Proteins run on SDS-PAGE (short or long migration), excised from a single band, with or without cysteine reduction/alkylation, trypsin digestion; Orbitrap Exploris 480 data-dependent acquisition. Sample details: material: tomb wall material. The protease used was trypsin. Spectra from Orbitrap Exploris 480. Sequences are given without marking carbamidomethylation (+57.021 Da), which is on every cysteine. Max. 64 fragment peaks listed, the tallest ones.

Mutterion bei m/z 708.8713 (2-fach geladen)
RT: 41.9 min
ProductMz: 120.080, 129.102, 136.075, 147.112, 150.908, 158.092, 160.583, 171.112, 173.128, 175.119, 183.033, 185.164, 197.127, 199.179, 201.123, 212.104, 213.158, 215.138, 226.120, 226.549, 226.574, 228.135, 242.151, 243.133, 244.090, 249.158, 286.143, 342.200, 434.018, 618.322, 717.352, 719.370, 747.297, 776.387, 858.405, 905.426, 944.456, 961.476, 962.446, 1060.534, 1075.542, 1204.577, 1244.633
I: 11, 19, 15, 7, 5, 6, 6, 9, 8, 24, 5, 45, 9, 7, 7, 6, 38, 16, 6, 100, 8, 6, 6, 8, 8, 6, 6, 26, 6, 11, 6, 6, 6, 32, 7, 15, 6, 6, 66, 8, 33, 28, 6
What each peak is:
mz,ion
175.12,y1 +R
618.32,y5
719.37,y6 +T
776.39,y7 +G
905.43,y8 +E
962.45,y9 +G
1075.54,y10 +I
1204.58,y11 +E
213.16,b2 +VL
342.20,b3 +E
158.09,y1-NH3
944.46,y9-H2O
185.16,a2
171.11,internal-IG
215.14,internal-LE-CO
228.14,internal-VQ
243.13,internal-LE
244.09,internal-GEG
Candidate peptides:
  VLEIGEGTSEVQR 99%
PTMs: none
Mass error: +1.7 ppm
Explained intensity: 58%
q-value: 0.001
Neutral mass: 1415.728 Da
Residues whose order the peaks leave open: V1-L2, S9-Q12